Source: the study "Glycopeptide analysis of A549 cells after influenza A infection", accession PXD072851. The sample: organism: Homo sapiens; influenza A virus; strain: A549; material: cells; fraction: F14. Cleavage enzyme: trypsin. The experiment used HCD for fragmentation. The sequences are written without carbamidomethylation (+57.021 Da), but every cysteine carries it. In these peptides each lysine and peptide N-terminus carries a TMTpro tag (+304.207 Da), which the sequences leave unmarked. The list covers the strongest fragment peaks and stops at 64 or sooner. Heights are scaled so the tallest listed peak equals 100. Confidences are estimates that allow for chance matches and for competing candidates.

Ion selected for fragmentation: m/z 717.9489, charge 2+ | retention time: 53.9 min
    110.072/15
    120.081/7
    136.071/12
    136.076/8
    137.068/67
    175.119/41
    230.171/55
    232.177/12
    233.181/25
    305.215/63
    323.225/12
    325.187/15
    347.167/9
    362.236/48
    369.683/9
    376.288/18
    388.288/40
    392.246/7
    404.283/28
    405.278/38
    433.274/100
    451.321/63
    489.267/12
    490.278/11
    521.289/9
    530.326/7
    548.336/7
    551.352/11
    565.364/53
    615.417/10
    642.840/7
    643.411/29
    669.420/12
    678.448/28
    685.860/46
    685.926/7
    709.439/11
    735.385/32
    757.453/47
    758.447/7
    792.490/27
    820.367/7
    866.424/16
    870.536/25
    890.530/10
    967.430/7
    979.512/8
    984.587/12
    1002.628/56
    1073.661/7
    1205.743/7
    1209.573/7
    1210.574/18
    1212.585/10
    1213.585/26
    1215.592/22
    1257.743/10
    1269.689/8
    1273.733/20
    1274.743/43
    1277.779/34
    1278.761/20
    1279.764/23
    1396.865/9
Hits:
- GAPLNINK (confidence 99%)
Mods: only the fixed ones; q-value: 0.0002; From protein: TBC1 domain family member 5 (TBC1D5, Q92609); Residues: 449-456; Species: Homo sapiens
Peak labels: 433.274 -> b_2; 305.215 -> tag ion; 451.321 -> y_1; 1002.628 -> y_6; 565.364 -> y_2; 362.236 -> b_1; 757.453 -> b_5; 405.278 -> a_2; 643.411 -> b_4; 678.448 -> y_3; 792.490 -> y_4; 870.536 -> b_6; 325.187 -> PLN internal; 984.587 -> b_7; 709.439 -> precursor-NH3²⁺; 615.417 -> a_4; 1073.661 -> y_7; 530.326 -> b_3; 548.336 -> y_2-NH3